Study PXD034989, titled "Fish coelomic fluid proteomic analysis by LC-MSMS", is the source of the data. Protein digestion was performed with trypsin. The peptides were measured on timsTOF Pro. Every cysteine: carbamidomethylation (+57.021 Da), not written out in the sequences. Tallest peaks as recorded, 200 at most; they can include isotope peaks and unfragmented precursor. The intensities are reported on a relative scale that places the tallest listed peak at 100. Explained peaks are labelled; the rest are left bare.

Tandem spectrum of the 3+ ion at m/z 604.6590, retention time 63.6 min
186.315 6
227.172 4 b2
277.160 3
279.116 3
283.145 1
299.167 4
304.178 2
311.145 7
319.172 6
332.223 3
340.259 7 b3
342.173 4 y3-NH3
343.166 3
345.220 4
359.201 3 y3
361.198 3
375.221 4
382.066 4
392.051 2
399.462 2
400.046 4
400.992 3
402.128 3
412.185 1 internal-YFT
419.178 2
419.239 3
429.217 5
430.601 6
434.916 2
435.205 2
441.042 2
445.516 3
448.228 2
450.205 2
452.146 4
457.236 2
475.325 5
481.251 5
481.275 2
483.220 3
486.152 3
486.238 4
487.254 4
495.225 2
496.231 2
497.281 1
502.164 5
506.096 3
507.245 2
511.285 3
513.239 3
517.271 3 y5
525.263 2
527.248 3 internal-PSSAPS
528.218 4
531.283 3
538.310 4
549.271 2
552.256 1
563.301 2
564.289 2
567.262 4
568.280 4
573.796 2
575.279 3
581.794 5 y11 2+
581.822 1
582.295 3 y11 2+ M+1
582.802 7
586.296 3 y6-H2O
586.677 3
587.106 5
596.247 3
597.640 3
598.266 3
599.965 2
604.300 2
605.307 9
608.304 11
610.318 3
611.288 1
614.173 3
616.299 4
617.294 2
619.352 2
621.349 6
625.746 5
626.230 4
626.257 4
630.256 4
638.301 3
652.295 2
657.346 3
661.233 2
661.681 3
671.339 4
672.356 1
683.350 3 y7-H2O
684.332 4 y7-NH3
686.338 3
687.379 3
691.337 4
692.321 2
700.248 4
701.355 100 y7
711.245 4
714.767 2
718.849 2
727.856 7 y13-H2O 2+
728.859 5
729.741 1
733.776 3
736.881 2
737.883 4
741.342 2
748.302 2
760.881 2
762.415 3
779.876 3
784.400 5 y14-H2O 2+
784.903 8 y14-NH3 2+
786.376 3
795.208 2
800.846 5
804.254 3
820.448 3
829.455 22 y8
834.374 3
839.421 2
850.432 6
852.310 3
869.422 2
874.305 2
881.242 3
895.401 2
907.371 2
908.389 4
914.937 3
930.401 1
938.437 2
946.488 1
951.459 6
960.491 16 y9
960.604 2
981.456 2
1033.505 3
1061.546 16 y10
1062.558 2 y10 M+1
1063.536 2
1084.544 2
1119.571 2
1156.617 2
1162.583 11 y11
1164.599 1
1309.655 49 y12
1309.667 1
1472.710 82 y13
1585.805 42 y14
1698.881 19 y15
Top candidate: LLIYFTTMKPSSAPSR, confident, 99%
PTMs: none | Formula: C83H134N20O23S | Monoisotopic mass: 1810.9651 Da | Precursor error: -5.5 ppm | Order not shown by the fragments: P10-S11, S12-A13, P14-R16